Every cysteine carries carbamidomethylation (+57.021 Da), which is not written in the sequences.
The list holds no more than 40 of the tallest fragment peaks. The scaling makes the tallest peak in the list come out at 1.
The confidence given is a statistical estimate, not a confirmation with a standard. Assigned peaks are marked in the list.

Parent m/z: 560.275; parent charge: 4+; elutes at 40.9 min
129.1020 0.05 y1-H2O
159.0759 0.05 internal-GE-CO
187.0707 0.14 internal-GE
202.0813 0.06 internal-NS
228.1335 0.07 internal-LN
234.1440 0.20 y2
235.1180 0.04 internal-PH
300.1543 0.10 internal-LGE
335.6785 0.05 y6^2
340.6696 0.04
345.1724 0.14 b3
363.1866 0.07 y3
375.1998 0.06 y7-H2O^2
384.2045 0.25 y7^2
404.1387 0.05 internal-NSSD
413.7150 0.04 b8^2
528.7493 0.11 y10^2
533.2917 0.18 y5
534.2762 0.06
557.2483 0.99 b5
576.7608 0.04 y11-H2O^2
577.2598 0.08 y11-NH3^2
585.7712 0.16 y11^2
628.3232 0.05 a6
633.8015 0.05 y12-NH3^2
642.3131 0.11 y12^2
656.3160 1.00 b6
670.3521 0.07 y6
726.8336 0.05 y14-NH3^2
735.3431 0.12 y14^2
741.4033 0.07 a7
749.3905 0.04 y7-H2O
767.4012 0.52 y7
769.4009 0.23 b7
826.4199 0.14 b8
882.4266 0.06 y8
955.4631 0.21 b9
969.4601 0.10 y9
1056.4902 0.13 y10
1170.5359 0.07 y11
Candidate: RGMPDVLGELNSSDPHGIESK, probability 99%
Modifications: none
Theoretical neutral mass: 2237.0746 Da
Organism: Homo sapiens

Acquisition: Sample from Homo sapiens. Proteolytic enzyme: trypsin. Which fragmentation method? HCD.